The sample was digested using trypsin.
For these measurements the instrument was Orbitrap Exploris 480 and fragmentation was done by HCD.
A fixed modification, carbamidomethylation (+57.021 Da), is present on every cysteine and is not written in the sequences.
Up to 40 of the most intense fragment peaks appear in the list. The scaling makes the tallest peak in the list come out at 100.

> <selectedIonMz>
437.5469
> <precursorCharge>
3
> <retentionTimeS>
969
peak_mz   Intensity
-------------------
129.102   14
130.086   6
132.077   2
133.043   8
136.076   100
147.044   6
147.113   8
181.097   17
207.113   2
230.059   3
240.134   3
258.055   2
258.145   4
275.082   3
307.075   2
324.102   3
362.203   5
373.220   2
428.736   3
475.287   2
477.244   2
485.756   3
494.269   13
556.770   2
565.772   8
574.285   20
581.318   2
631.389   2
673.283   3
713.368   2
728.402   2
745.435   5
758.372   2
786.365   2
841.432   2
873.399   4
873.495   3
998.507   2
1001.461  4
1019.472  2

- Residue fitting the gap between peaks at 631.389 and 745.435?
  Observed difference: 114.046. Matching residue: asparagine (N). Residue mass: 114.043.

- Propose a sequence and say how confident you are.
  YCNQNRISQK 0.99

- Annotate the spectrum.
  129.102 -> y1-H2O | 130.086 -> y1-NH3 | 133.043 -> imm(C(cam)) | 136.076 -> imm(Y) | 147.113 -> y1 | 258.145 -> y2-NH3 | 275.082 -> internal CN | 324.102 -> b2 | 362.203 -> y3 | 373.220 -> y6 2+ | 428.736 -> y7-NH3 2+ | 475.287 -> y4 | 485.756 -> y8-NH3 2+ | 494.269 -> y8 2+ | 565.772 -> y9-NH3 2+ | 574.285 -> y9 2+ | 631.389 -> y5 | 728.402 -> y6-NH3 | 745.435 -> y6 | 873.495 -> y7

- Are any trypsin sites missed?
  Yes, 1; the enzyme did not cut after R6.

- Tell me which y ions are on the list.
  y1, y3, y4, y5, y6, y7, y8 and y9.

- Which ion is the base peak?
  Peak m/z 136.076 -> imm(Y): the immonium ion of tyrosine.